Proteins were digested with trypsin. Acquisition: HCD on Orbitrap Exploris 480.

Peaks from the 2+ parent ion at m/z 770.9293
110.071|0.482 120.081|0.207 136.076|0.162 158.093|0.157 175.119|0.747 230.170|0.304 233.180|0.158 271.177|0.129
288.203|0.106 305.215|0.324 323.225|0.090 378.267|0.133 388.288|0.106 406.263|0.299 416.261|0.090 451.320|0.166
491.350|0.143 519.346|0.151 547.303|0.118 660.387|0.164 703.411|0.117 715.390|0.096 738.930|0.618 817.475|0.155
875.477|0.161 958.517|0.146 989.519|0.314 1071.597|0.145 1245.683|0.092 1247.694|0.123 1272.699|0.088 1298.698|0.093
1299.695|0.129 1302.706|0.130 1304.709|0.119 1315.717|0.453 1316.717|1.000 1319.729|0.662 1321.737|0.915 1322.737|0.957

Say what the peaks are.
y1 (175.119), y2 (288.203), y3 (416.261), y4 (547.303), y5 (660.387), y7 (875.477), b1 (406.263), b2 (519.346), y1-NH3 (158.093), y2-NH3 (271.177), y8-CH4SO (958.517), y9-CH4SO (1071.597), b5-CH4SO (817.475), a1 (378.267), a2 (491.350), p-CH4SO++ (738.930), cleaved tag (305.215)

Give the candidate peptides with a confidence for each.
(+304.21)-TLM(+15.99)NTIMQLR - 99%

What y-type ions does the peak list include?
y1, y2, y3, y4, y5 and y7.